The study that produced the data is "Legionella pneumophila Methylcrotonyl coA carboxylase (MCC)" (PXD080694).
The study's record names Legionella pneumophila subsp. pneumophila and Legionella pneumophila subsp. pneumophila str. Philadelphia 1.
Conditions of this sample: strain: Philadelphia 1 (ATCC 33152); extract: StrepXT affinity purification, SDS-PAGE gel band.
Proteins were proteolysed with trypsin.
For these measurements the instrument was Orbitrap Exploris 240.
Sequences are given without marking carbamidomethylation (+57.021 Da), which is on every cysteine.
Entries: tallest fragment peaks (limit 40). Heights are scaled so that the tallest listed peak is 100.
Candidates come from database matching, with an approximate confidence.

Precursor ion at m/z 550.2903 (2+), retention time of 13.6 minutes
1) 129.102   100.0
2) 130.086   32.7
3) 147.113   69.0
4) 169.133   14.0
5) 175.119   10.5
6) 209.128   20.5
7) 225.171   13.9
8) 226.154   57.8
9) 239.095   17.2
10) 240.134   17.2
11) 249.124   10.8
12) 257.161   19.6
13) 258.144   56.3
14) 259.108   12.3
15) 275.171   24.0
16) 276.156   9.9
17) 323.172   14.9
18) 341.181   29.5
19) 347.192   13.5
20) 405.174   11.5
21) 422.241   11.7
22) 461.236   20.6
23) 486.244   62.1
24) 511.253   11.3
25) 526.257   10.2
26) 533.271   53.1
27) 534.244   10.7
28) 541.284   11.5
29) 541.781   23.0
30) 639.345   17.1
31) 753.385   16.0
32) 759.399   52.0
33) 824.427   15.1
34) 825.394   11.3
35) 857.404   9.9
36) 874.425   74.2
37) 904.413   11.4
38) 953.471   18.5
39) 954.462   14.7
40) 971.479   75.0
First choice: KPN(deam)GGAINAEK 99%
Mods: deamidation on N3
Molecular formula: C46H78N14O17
Theoretical neutral mass: 1098.5669 Da
Matched intensity: 77%
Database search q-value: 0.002
Order not fixed by the main ion series: G4-A6
Peak identities: 129.102 -> y1-H2O; 130.086 -> y1-NH3; 147.113 -> y1; 209.128 -> b2-NH3; 226.154 -> b2; 258.144 -> y2-H2O; 276.156 -> y2; 323.172 -> b3-H2O; 341.181 -> b3; 347.192 -> y3; 461.236 -> y4; 486.244 -> y10++; 511.253 -> internal-PN(deam)GGAI; 526.257 -> b6; 541.284 -> precursor-H2O++; 541.781 -> precursor-NH3++; 639.345 -> b7; 753.385 -> b8; 759.399 -> y8; 824.427 -> b9; 857.404 -> y9-NH3; 874.425 -> y9; 953.471 -> b10; 954.462 -> y10-NH3; 971.479 -> y10